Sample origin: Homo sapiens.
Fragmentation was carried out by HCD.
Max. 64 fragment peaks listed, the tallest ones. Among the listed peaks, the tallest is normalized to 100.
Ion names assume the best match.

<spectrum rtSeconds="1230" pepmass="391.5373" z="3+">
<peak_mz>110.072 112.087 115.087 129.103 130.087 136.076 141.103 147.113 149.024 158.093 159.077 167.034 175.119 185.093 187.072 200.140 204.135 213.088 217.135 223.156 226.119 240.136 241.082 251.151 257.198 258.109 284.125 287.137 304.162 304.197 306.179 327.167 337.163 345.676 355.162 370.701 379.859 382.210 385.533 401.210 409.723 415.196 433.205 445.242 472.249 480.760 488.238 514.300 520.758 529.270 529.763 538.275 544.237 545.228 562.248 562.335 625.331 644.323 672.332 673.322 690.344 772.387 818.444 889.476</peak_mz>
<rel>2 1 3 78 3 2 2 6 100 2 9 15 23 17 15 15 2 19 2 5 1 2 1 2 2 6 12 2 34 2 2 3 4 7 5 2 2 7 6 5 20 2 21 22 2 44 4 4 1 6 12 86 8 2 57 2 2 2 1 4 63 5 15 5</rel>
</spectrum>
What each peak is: 538.28 = y9(2+), 690.34 = y5, 562.25 = y4, 480.76 = y8(2+), 304.16 = y2, 175.12 = y1, 445.24 = y7(2+), 433.21 = y3, 409.72 = y6(2+), 213.09 = b2, 185.09 = a2, 200.14 = int AK, 818.44 = y6, 187.07 = int DA, 529.76 = y9-NH3(2+), 284.13 = b3, 159.08 = int DA-CO, 544.24 = y4-H2O, 345.68 = y5(2+), 385.53 = precursor-H2O(3+), 529.27 = y9-H2O(2+), 258.11 = int DAA, 401.21 = y6-NH3(2+), 889.48 = y7, 355.16 = b4, 337.16 = y5-NH3(2+), 673.32 = y5-NH3, 327.17 = a4, 257.20 = int KK, 415.20 = y3-H2O, 287.14 = y2-NH3, 306.18 = b6(2+), 158.09 = y1-NH3, 472.25 = y8-NH3(2+), 370.70 = b7(2+), 672.33 = y5-H2O, 112.09 = Imm-R-NH3
Top hit: PDAAKKEEER (high)
PTMs: none
Formula: C48H81N15O19
Calculated monoisotopic mass: 1171.5833 Da
Precursor error: +5.8 ppm
Cleavages seen: 9 of 9
From protein: Complexin-1 (CPLX1, O14810)
Taxon: Homo sapiens